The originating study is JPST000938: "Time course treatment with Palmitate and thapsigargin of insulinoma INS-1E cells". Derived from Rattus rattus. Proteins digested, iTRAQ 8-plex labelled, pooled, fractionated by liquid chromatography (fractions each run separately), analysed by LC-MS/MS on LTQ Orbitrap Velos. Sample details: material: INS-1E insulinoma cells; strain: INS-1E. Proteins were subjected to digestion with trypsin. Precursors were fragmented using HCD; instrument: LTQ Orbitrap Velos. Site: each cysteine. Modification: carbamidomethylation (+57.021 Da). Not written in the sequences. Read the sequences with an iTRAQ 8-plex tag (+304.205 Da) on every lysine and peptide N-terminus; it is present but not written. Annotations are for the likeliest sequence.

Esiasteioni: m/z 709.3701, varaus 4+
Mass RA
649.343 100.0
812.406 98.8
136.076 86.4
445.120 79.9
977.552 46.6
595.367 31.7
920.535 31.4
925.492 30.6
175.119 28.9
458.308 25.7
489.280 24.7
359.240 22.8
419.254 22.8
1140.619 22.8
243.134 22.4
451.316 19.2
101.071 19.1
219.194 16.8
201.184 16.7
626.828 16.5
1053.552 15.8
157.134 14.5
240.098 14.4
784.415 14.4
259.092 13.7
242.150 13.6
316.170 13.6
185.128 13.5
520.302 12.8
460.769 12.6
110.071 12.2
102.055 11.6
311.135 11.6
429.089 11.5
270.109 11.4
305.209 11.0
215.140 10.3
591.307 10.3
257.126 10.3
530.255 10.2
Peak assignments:
b3: 649.343
b4: 812.406
immonium Y: 136.076
y9: 977.552
y5: 595.367
y8: 920.535
b5: 925.492
y1: 175.119
y4: 458.308
y9^2: 489.280
y3: 359.240
b1: 419.254
y10: 1140.619
internal LE: 243.134
immonium Q: 101.071
b6: 1053.552
internal AL-CO: 157.134
a4: 784.415
internal EE: 259.092
internal LQ: 242.150
internal AL: 185.128
b2: 520.302
y8^2: 460.769
immonium H: 110.071
immonium E: 102.055
internal GPD: 270.109
whole tag: 305.209
internal LE-CO: 215.140
internal QQ: 257.126
Candidates, best first: {"NTEYLQQAALEEYGPDLHVALR": "confident"}
PTMs: only the fixed ones | Elemental formula: C119[13C]7H196N33[15N]O40 | Matched intensity: 78% | Cleavages seen: 13 of 21 | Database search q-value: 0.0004 | Source protein: Sorting nexin 14 (Snx14, A0A8I6AT69) | Residues: 241-262 | Measured neutral mass: 2833.451 Da